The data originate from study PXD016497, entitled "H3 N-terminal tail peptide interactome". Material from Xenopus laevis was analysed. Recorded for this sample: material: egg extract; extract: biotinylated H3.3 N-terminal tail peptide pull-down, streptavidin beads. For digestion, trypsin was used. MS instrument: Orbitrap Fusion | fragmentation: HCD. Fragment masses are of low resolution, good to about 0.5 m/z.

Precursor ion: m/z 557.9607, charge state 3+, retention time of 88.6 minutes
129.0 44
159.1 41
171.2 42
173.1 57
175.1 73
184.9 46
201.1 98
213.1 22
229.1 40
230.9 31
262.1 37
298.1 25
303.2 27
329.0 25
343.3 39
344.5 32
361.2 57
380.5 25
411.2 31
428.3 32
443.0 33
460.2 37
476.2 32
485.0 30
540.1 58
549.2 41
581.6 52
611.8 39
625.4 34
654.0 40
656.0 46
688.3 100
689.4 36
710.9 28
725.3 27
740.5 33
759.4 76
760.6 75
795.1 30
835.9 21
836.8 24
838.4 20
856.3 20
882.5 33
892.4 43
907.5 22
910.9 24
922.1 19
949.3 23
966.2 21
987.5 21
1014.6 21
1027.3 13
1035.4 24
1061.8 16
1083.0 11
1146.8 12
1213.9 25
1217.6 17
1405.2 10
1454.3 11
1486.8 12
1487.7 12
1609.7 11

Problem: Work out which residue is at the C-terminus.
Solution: Arginine (R).

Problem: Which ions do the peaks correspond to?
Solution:
175.1 → y(1) +R
361.2 → y(2) +W
460.2 → y(3) +V
230.9 → y(3)++
688.3 → y(5) +EV
759.4 → y(6) +A
380.5 → y(6)++
987.5 → y(8) +DI
229.1 → b(2) +VE
740.5 → b(14)-H2O++
201.1 → a(2)
343.3 → b(7)++ or b(3)
159.1 → immonium W
689.4 → y(5) isotope

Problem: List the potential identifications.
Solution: VENISAADIAEVVWR - 99%

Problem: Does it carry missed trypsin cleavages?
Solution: None present.

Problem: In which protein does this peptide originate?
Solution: FACT complex subunit SSRP1 (ssrp1, Q9W602), residues 40 to 54 (shared; other genes: 2).